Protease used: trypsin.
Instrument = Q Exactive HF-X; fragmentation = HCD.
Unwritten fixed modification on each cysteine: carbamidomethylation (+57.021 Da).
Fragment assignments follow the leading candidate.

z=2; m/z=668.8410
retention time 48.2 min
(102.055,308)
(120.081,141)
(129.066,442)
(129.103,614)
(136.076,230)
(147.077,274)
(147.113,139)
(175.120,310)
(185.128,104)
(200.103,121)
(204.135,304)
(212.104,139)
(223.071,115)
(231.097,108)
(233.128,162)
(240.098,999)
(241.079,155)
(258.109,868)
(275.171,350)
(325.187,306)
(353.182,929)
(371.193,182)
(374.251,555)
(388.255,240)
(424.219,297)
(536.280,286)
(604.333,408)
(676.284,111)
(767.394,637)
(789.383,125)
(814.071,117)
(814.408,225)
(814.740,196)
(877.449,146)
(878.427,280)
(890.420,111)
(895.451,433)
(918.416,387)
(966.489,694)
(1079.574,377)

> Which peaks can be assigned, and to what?
y1: 147.11
y2: 204.14
y3: 275.17
y4: 388.26
y6: 604.33
y7: 767.39
y8: 895.45
y9: 966.49
y10: 1079.57
b2: 258.11
b3: 371.19
y1-H2O: 129.10
y8-H2O: 877.45
y8-NH3: 878.43
b2-H2O: 240.10
b2-NH3: 241.08
b3-H2O: 353.18
b4-H2O: 424.22
a1: 102.06
AG internal: 129.07
LA internal: 185.13
AQ internal: 200.10
immonium Y: 136.08

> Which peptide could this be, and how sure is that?
EQLAQYSELAGK
Certainty: 99%
Lower-ranked matches: none

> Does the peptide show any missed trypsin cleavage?
No, none.

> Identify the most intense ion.
The ion b2-H2O gives the peak at m/z 240.098; it corresponds to the first 2 residues (EQ), charge 1+ after loss of water.

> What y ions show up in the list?
y1, y2, y3, y4, y6, y7, y8, y9 and y10.